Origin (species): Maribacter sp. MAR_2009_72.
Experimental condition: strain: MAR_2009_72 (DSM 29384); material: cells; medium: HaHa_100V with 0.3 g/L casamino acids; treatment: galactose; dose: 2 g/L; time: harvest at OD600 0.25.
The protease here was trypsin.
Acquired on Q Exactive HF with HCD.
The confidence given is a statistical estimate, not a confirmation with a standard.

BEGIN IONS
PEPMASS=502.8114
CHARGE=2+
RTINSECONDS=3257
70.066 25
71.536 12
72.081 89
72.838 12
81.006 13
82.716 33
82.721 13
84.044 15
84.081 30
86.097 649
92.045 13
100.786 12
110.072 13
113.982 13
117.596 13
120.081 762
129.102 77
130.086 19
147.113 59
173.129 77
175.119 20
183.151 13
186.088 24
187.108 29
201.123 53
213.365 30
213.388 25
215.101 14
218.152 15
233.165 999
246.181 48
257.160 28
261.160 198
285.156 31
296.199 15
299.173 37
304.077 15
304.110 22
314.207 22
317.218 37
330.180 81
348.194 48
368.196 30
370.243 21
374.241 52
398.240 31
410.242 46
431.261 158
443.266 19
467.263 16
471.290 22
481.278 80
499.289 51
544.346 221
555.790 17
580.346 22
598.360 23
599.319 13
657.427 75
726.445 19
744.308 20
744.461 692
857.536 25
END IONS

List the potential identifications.
FISILGGAVK
Chance of being right: 99%

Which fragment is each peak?
147.113 is y1, 246.181 is y2, 317.218 is y3, 374.241 is y4, 431.261 is y5, 544.346 is y6, 657.427 is y7, 744.461 is y8, 261.160 is b2, 348.194 is b3, 129.102 is y1-H2O, 130.086 is y1-NH3, 726.445 is y8-H2O, 330.180 is b3-H2O, 443.266 is b4-H2O, 233.165 is a2, 173.129 is internal IS-CO, 186.088 is internal GGA, 201.123 is internal IS, 285.156 is internal GGAV, 296.199 is internal ISI-H2O, 299.173 is internal LGGA, 314.207 is internal ISI, 72.081 is immonium V, 84.081 is immonium K-NH3, 86.097 is immonium L/I, 120.081 is immonium F

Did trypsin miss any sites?
There are none.